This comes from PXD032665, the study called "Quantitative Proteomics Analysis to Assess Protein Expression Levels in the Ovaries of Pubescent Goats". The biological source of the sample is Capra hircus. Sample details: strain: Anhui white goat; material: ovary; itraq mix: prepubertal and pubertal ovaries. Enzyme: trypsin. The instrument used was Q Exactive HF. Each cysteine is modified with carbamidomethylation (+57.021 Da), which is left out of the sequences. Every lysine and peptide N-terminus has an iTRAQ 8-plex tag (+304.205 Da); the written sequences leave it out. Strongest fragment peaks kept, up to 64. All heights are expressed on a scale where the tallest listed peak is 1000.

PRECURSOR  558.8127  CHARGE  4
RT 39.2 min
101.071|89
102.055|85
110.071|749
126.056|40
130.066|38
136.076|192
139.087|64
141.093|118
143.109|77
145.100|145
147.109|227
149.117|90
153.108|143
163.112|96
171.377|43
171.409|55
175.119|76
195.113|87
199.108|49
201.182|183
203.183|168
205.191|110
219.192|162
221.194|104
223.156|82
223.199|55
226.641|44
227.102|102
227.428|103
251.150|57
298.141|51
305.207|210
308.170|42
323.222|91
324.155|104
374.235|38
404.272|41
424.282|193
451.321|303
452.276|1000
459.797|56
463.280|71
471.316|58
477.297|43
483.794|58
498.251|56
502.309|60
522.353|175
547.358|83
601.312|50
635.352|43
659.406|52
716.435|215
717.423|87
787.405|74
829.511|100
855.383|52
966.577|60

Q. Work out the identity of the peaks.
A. y1 = 451.321; y2 = 522.353; y3 = 659.406; y4 = 716.435; y5 = 829.511; y6 = 966.577; y6²⁺ = 483.794; b1 = 452.276; b12²⁺ = 787.405; a1 = 424.282; internal PP = 195.113; internal PE-CO = 199.108; internal LH-CO = 223.156; internal PE = 227.102; internal LH = 251.150; internal PEA = 298.141; internal HIG = 308.170; internal PPE = 324.155; immonium E = 102.055; immonium H = 110.071; immonium Y = 136.076

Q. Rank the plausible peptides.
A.
* FPPEASGYLHIGHAK (0.99)